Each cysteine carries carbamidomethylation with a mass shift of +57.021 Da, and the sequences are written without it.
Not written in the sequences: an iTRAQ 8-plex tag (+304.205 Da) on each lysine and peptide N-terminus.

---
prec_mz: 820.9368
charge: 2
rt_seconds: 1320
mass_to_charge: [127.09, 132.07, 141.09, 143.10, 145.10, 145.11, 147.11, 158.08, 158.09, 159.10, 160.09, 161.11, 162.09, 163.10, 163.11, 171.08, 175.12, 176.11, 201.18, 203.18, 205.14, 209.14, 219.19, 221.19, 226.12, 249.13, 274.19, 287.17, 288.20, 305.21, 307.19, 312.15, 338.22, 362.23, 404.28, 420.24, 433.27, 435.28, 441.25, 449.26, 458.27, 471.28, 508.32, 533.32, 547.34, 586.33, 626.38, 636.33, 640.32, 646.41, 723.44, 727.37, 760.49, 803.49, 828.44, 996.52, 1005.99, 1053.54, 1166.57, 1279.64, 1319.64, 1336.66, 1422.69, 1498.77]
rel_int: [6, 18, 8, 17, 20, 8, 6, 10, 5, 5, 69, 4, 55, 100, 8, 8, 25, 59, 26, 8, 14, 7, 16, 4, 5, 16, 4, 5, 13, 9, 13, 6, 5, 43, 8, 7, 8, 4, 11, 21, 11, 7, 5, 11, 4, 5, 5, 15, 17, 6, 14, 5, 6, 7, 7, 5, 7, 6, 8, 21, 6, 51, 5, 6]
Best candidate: GP(+15.99)P(+15.99)GPAGANGAP(+15.99)GLR
ID confidence: 75%
Also possible: another sequence or form (confidence 25%)
Measured neutral mass: 1639.859 Da
Identified fragments: y1-NH3 (158.09), y1 (175.12), int. GPA (226.12), y2 (288.20), whole tag (305.21), b1 (362.23), y4-NH3 (441.25), y4 (458.27), y6 (586.33), y14++ (640.32), y9 (828.44), y11 (996.52), y12 (1053.54), y13 (1166.57), y14 (1279.64), b13-NH3 (1336.66)

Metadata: Sample source (organism): Homo sapiens. The peptides result from digestion with trypsin. The experiment used Q Exactive as its mass spectrometer.